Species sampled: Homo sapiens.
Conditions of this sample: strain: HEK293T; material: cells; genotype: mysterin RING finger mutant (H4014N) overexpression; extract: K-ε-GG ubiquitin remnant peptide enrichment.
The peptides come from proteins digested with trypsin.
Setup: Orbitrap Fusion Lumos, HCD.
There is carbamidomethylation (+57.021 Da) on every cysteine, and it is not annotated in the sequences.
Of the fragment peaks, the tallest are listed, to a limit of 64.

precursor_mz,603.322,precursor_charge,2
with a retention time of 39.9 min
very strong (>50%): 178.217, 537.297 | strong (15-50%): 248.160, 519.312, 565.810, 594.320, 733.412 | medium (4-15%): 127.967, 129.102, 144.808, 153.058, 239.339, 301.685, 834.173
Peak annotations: y1-H2O+ (129.102) | y2+ (248.160) | y5+ (519.312) | p-H2O++ (594.320) | y7+ (733.412)
Plausible peptides:
- ETK(gg)DVSALTK (0.90)
Modified residues: a diglycine remnant of ubiquitin on K3
Calculated monoisotopic mass: 1204.6299 Da
Matched intensity: 30%
Bond coverage: 3 of 9
Protein's organism: Homo sapiens
Observed mass: 1204.629 Da
Residues whose order the peaks leave open: E1-K3, D4-V5, S6-L8, T9-K10